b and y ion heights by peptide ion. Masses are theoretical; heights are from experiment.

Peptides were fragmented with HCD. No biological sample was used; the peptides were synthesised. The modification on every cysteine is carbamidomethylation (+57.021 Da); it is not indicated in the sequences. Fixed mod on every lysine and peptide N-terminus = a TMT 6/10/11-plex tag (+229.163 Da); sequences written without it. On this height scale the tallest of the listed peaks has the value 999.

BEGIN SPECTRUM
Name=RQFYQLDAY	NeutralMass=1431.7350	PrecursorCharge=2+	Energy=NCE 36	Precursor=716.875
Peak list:
182.081/110 y1
253.118/50 y2
386.271/30 b1
412.734/50 b4++
476.764/270 b5++
533.306/60 b6++
590.819/999 b7++
626.338/70 b8++
661.398/30 b3
824.462/70 b4
952.520/130 b5
1065.604/20 b6
1180.631/110 b7
1251.668/10 b8
END SPECTRUM

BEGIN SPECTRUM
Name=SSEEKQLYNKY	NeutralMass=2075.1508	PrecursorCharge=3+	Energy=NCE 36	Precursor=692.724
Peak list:
182.081/260 y1
317.202/290 b1
404.234/260 b2
510.292/340 b5++
533.277/460 b3
539.339/689 y2
574.322/999 b6++
630.864/629 b7++
653.382/719 y3
662.319/659 b4
707.927/450 y7++
712.395/639 b8++
769.417/529 b9++
772.448/280 y8++
816.445/989 y4
836.969/190 y9++
880.485/500 y10++
929.529/629 y5
1057.588/410 y6
1147.636/260 b6
END SPECTRUM

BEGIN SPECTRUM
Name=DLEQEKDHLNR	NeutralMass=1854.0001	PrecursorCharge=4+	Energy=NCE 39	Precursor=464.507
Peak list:
175.119/410 y1
270.156/320 y4++
289.162/360 y2
327.670/60 y5++
337.868/60 y6+++
345.197/979 b1
380.882/20 y7+++
402.246/779 y3
423.568/20 y8+++
458.281/999 b2
485.261/70 b8+++
504.277/40 y10+++
506.298/290 y6++
522.956/10 b9+++
539.305/619 y4
560.970/80 b10+++
570.820/280 y7++
587.324/749 b3
601.345/140 b6++
634.849/170 y8++
654.332/170 y5
658.859/450 b7++
699.370/60 y9++
715.382/150 b4
727.388/30 b8++
755.912/20 y10++
844.425/50 b5
END SPECTRUM

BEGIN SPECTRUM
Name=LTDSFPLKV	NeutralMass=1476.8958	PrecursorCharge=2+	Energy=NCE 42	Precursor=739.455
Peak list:
343.254/609 b1
444.302/170 b2
475.344/420 y2
559.329/999 b3
588.428/80 y3
646.361/539 b4
680.916/70 b8++
685.481/799 y4
793.429/350 b5
832.549/90 y5
890.482/70 b6
919.581/140 y6
1003.566/80 b7
1034.608/30 y7
1135.656/70 y8
END SPECTRUM